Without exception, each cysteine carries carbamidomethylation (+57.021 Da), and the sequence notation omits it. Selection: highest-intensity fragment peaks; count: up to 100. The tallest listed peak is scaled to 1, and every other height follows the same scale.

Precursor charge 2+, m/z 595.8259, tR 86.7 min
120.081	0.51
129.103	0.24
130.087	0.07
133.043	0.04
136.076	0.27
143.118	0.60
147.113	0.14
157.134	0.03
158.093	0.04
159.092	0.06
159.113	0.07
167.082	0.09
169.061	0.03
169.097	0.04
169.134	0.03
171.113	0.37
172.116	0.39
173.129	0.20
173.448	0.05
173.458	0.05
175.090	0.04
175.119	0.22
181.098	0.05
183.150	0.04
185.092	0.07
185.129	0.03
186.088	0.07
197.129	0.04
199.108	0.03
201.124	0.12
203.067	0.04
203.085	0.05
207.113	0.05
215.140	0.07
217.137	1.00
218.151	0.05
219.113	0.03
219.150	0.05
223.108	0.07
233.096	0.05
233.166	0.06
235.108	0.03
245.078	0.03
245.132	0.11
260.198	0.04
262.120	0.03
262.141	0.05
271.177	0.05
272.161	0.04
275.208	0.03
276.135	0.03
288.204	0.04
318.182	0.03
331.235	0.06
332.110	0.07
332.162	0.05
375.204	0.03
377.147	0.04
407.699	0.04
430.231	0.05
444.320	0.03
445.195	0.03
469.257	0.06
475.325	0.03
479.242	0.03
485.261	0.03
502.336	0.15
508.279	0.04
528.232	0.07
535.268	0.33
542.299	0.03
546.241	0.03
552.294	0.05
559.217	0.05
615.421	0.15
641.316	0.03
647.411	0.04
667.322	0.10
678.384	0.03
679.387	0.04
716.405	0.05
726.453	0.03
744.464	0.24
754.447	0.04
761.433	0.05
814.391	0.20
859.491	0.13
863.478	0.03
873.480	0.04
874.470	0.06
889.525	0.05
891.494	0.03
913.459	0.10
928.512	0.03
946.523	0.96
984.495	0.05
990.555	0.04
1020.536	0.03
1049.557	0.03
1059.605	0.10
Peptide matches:
1) MISDEITILR (confidence 0.99)
Calculated monoisotopic mass: 1189.6377 Da | Share of listed intensity explained: 34% | Bonds covered: 8 of 9 | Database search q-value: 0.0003 | From protein: Galactose/methyl galactoside import ATP-binding protein MglA (mglA, Q8REE1) | Position in protein: 208-217 | Species: Fusobacterium nucleatum | Observed mass: 1189.637 Da
Fragment annotation:
| m/z | ion |
|---|---|
| 158.093 | y(1)-NH3+ |
| 175.119 | y(1)+ |
| 217.137 | a(2)+ |
| 245.132 | b(2)+ |
| 271.177 | y(2)-NH3+ |
| 288.204 | y(2)+ |
| 332.110 | internal SDE |
| 332.162 | b(3)+ |
| 445.195 | internal ISDE |
| 502.336 | y(4)+ |
| 615.421 | y(5)+ |
| 726.453 | y(6)-H2O+ |
| 744.464 | y(6)+ |
| 859.491 | y(7)+ |
| 928.512 | y(8)-H2O+ |
| 946.523 | y(8)+ |
| 1059.605 | y(9)+ |

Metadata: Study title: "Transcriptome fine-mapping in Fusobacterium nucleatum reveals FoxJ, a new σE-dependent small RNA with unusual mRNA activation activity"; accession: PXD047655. The sample was prepared from Fusobacterium nucleatum subsp. nucleatum ATCC 23726. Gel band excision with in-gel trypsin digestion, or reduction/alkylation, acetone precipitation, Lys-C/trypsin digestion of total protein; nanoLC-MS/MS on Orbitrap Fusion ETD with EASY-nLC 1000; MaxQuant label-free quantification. Recorded for this sample: strain: ATCC 23726; material: cells; genome: NZ_CP028109.1. enzyme=trypsin. The spectra come from Orbitrap Fusion, and fragmentation was by HCD.